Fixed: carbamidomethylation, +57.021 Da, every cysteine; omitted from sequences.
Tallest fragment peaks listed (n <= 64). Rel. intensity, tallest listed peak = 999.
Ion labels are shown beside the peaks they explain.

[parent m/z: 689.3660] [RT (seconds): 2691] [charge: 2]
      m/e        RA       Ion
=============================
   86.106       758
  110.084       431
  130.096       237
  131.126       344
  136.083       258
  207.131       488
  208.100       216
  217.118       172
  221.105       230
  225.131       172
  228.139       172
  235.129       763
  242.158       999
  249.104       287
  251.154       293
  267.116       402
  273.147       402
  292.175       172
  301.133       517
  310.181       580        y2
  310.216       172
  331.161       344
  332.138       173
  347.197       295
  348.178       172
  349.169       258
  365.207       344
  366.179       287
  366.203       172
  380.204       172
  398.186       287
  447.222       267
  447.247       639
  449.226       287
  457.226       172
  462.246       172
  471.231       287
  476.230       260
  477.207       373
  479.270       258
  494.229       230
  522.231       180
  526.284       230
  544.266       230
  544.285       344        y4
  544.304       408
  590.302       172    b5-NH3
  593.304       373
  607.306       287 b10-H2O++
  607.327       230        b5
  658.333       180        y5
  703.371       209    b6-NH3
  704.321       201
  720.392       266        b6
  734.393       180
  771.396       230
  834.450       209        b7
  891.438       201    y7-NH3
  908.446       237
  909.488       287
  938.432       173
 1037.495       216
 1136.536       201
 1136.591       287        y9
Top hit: IQVEHLNPHYK (prob. 95%)
Mods: none
Chemical formula: C63H96N18O17
Error: -1.9 ppm
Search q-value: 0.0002
Taxon: Helicobacter pylori
Precursor neutral mass: 1376.717 Da

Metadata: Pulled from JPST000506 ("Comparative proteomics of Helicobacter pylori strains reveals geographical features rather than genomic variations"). Cleavage enzyme: trypsin.